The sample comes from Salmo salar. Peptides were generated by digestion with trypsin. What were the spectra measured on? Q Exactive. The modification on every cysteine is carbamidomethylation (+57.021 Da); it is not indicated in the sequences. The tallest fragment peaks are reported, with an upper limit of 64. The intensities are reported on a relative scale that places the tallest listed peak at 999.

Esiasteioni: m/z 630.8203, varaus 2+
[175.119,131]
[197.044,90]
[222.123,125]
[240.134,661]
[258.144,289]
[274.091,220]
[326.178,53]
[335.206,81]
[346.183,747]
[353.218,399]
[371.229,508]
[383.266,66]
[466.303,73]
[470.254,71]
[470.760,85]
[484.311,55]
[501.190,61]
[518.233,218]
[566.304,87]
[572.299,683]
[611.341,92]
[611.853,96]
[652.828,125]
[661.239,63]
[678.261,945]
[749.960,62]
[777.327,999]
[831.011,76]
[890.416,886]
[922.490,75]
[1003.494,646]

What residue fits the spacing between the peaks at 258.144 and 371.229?
Difference 113.085, in line with leucine or isoleucine (L/I) (residue mass 113.084).

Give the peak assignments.
* 777.327 = y8
* 678.261 = y7
* 890.416 = y9
* 346.183 = y4
* 240.134 = b2-H2O
* 1003.494 = y10
* 371.229 = b3
* 353.218 = b3-H2O
* 258.144 = b2
* 518.233 = y6
* 175.119 = y1
* 566.304 = y11++
* 466.303 = b4-H2O
* 661.239 = y7-NH3
* 484.311 = b4

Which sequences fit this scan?
* EKLLVCGDGGGR, near certain